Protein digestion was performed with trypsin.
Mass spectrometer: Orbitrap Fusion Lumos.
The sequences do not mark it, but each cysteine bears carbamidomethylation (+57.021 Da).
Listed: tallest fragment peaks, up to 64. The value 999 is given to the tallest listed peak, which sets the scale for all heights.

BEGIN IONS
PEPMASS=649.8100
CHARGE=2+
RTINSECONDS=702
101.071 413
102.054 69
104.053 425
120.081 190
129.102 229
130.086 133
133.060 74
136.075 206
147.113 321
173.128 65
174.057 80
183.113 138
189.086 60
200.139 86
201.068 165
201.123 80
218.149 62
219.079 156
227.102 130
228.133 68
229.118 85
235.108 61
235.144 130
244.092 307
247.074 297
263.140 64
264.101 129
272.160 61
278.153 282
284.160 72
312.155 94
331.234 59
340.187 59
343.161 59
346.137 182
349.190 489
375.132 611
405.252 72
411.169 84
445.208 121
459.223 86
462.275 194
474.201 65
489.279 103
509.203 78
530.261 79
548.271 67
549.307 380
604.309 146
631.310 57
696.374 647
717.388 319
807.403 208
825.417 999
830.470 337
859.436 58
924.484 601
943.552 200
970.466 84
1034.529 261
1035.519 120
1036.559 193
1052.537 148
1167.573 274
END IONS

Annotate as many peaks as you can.
y1 +K 147.113; y2 +M 278.153; y3 +A 349.190; y4 +I 462.275; y5 +S 549.307; y6 +F 696.374; y7 +E 825.417; y8 +V 924.484; y9 +Q 1052.537; y10 +D 1167.573; b2 +MD 247.074; b3 +Q 375.132; b4 +V 474.201; y1-H2O 129.102; y1-NH3 130.086; y7-H2O 807.403; y9-H2O 1034.529; y9-NH3 1035.519; a2 219.079; int SI-CO 173.128; int SI-H2O 183.113; int QV-CO 200.139; int SI 201.123; int QV 228.133; int VE 229.118; int FS 235.108; int DQ 244.092; int SIA 272.160; int DQV 343.161; Imm-Q 101.071; Imm-E 102.054; Imm-M 104.053; Imm-F 120.081

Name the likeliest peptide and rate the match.
* MDQVEFSIAMK (prob. 0.99)

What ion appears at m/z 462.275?
The peak at m/z 462.275 is assigned to y4, which represents the last 4 residues (IAMK), charge 1+.